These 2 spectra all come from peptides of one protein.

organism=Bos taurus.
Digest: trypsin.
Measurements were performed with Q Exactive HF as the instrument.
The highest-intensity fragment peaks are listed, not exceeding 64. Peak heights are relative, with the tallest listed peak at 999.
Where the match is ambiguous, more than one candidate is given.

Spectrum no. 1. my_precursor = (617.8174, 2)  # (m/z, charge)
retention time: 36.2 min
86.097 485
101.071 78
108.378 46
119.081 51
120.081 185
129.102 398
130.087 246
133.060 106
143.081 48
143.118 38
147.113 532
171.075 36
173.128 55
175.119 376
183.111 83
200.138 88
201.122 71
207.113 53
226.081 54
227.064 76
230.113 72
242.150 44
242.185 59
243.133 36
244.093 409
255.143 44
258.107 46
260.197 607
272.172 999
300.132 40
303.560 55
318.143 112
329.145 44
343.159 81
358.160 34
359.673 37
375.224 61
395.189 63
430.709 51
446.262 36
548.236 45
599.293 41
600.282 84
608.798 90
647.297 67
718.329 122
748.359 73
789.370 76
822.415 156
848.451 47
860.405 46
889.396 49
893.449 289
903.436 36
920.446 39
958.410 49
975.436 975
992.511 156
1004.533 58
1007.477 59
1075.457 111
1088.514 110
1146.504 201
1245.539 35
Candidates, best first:
#1 RMMEVAAADIK | high, 99%
Annotated peaks: 147.113 (y1), 260.197 (y2), 375.224 (y3), 446.262 (y4), 548.236 (b4), 647.297 (b5), 718.329 (b6), 359.673 (b6 2+), 789.370 (b7), 395.189 (b7 2+), 860.405 (b8), 430.709 (b8 2+), 975.436 (b9), 1088.514 (b10), 129.102 (y1-H2O), 130.087 (y1-NH3), 242.185 (y2-H2O), 958.410 (b9-NH3), 242.150 (int. VAA), 258.107 (int. AAD), 329.145 (int. AAAD), 86.097 (imm L/I)
Further peaks fit a co-eluting peptide: DQVANSAFVER, charge 2, m/z 618.30; its peaks: 175.119 (y1), 244.093 (b2), 343.159 (b3), 822.415 (y7), 893.449 (y8), 992.511 (y9)

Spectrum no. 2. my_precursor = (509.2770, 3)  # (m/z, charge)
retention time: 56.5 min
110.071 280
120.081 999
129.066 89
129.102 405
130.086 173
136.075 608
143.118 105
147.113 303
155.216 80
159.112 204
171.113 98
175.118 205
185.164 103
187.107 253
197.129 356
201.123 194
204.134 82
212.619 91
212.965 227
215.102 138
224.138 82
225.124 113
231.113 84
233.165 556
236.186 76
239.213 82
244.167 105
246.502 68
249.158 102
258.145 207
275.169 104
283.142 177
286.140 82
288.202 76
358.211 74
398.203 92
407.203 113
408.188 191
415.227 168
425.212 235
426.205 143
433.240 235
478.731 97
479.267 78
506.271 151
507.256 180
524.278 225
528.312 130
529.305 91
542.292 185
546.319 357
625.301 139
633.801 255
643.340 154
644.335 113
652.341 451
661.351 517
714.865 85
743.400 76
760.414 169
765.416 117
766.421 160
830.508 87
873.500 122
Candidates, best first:
#1 (pyro)-QLGGSVQLVDIGTQK | high, 99%
Annotated peaks: 147.113 (y1), 275.169 (y2), 433.240 (y4), 546.319 (y5), 661.351 (y6), 760.414 (y7), 873.500 (y8), 225.124 (b2), 426.205 (b5), 766.421 (b8), 129.102 (y1-H2O), 130.086 (y1-NH3), 258.145 (y2-NH3), 358.211 (y3-H2O), 415.227 (y4-H2O), 528.312 (y5-H2O), 529.305 (y5-NH3), 643.340 (y6-H2O), 644.335 (y6-NH3), 743.400 (y7-NH3), 408.188 (b5-H2O), 507.256 (b6-H2O), 197.129 (a2), 398.203 (a5), 286.140 (int. DIG)

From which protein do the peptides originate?
Cytosolic non-specific dipeptidase (CNDP2, Q3ZC84).

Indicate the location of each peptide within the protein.
RMMEVAAADIK (43-53), QLGGSVQLVDIGTQK (54-68).

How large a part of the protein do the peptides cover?
26 of 475 residues; coverage 5%.